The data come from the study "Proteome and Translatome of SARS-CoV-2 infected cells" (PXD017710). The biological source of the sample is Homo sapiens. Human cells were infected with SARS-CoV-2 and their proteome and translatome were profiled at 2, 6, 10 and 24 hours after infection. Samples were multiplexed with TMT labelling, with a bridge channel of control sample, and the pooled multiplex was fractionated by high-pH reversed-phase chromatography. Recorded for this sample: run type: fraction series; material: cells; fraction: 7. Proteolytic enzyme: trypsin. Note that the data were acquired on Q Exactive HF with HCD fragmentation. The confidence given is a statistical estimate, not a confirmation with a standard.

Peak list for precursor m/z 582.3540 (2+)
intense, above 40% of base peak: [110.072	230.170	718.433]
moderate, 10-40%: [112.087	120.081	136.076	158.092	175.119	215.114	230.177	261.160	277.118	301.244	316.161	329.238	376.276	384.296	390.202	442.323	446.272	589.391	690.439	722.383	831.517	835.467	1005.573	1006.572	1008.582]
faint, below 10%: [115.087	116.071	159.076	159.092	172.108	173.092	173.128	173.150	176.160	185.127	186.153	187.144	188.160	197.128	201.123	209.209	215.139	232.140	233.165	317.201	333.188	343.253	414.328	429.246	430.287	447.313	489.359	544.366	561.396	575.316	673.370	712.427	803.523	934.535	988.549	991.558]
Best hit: (tmt)-VLFELTGR, probability 99%
Chemical formula: C51[13C]4H91N12[15N]O14 | Calculated monoisotopic mass: 1162.6913 Da | Mass error: +1.8 ppm | Explained intensity: 66% | Cleavages seen: 7 of 7 | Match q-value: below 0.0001 | Taxon: Homo sapiens
Ion assignments: 112.087 imm. R-17 | 120.081 imm. F | 158.092 y1-17 | 159.076 internal TG | 175.119 y1 | 187.144 internal LT-28 | 197.128 internal LT-18 | 215.114 y2-17 | 215.139 internal LT | 230.170 tag ion | 232.140 y2 | 233.165 internal LF-28 | 261.160 internal LF | 277.118 internal FE | 301.244 a1 | 316.161 y3-17 | 329.238 b1 | 333.188 y3 | 390.202 internal LFE | 414.328 a2 | 429.246 y4-17 | 442.323 b2 | 446.272 y4 | 561.396 a3 | 575.316 y5 | 589.391 b3 | 690.439 a4 | 718.433 b4 | 722.383 y6 | 803.523 a5 | 831.517 b5 | 835.467 y7